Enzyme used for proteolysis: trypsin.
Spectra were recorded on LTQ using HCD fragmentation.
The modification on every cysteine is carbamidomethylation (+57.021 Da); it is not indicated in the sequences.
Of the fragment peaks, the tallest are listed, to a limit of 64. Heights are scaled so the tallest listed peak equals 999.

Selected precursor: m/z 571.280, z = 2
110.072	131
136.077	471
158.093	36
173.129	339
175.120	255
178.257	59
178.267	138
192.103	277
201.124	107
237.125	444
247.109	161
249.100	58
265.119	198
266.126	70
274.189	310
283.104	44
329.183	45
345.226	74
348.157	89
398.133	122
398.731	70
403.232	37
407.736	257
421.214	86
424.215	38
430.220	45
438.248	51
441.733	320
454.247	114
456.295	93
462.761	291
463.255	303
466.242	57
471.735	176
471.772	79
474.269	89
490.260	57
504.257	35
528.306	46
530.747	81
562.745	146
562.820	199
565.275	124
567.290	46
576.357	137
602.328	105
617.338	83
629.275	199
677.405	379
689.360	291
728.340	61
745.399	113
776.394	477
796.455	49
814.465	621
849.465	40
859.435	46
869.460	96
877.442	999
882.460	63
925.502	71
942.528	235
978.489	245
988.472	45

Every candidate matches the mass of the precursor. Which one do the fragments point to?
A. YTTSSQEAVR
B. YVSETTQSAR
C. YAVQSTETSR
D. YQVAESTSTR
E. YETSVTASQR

A
b and y ions with a match: 10 for A, 2 for B, 2 for C, 2 for D and 2 for E.

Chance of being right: 99%
Fragment annotation: 136.077 (imm Y); 158.093 (y_1-NH3+); 175.120 (y_1+); 237.125 (a_2+); 247.109 (b_2-H2O+); 265.119 (b_2+); 274.189 (y_2+); 345.226 (y_3+); 348.157 (b_3-H2O+); 430.220 (y_8-H2O++); 474.269 (y_4+); 602.328 (y_5+); 689.360 (y_6+); 776.394 (y_7+); 859.435 (y_8-H2O+); 877.442 (y_8+); 978.489 (y_9+)